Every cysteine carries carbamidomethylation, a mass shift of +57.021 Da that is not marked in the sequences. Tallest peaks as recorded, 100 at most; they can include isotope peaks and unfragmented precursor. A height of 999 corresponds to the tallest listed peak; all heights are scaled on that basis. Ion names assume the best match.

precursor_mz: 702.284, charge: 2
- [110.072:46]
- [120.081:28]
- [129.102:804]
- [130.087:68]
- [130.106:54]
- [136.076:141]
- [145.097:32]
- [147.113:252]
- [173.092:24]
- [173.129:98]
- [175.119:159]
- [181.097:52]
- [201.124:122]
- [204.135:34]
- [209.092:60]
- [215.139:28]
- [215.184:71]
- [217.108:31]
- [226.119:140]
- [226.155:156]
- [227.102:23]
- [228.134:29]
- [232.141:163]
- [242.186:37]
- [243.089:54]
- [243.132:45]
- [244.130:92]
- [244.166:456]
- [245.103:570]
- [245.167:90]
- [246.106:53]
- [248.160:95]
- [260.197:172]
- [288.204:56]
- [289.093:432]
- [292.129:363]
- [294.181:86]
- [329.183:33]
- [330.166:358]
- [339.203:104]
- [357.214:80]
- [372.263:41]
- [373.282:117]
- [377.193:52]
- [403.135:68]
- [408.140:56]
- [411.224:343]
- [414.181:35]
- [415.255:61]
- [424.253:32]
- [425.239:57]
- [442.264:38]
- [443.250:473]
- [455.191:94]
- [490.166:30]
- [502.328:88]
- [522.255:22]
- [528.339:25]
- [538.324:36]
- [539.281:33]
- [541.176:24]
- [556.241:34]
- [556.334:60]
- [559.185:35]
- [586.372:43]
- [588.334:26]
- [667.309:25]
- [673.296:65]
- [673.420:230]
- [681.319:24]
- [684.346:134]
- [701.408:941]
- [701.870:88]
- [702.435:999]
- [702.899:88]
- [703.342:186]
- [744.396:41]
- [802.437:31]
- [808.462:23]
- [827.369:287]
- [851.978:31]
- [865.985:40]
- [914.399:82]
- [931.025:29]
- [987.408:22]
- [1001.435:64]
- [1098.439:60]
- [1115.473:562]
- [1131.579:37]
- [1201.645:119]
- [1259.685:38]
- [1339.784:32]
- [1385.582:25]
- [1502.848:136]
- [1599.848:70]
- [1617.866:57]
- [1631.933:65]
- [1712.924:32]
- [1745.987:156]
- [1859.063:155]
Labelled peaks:
- 1115.473: y10
- 289.093: b2
- 827.369: y7
- 232.141: y2
- 175.119: y1
- 136.076: imm(Y)
- 914.399: y8
- 403.135: b3
- 673.296: y5
- 1001.435: y9
- 1098.439: y10-NH3
- 110.072: imm(H)
- 559.185: b5-H2O
- 490.166: b4
Candidates:
- EHNSSPGYYDGR, carrying a sodium ion in place of a proton (+21.982 Da) at an undetermined site, 0.90
Measured neutral mass: 1402.553 Da

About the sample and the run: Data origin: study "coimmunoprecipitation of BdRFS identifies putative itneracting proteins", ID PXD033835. organism=Brachypodium distachyon. Recorded for this sample: material: leaf; health: healthy; extract: co-immunoprecipitation eluate, in-gel trypsin digest. Proteins were cut into peptides with trypsin. These spectra were measured on Q Exactive HF. Fragment m/z values are singly charged equivalents where a charge could be assigned, and as recorded otherwise.